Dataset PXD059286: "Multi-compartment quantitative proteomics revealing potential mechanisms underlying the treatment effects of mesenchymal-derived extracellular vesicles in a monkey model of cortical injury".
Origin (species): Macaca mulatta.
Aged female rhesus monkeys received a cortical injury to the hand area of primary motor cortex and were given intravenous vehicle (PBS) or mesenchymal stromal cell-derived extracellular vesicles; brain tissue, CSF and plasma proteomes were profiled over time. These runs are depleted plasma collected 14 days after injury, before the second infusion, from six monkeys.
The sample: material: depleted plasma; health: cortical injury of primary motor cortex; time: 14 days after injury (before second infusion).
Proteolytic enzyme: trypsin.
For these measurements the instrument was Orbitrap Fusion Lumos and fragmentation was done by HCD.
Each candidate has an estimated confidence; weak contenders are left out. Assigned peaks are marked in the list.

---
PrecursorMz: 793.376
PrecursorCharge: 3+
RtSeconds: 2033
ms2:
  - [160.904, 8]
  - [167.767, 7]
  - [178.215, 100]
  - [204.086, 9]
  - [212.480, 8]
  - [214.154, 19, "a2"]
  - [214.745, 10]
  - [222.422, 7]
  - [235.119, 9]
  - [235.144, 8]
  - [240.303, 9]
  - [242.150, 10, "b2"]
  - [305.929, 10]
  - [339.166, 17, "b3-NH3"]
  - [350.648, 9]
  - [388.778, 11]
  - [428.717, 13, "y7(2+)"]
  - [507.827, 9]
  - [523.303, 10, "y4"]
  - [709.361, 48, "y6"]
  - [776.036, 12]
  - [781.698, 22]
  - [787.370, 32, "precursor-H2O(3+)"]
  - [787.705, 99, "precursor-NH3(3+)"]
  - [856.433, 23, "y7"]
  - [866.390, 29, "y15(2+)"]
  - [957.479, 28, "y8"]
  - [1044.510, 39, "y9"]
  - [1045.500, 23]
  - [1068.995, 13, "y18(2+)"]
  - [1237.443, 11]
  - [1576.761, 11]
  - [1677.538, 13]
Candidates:
* QLNYKHQDGSYSTFGEKYGR [fairly confident, 90%]
Modified residues: none
Elemental formula: C105H152N30O34
Matched intensity: 55%
Backbone bonds with an ion: 7 of 19
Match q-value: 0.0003
From protein: PZP alpha-2-macroglobulin like (LOC100430319, A0A1D5QF45)
Protein positions: 1022-1041
Protein's organism: Macaca mulatta
Order taken from the database: Q1-L2, N3-K5, H6-Y11, G15-E16, K17-R20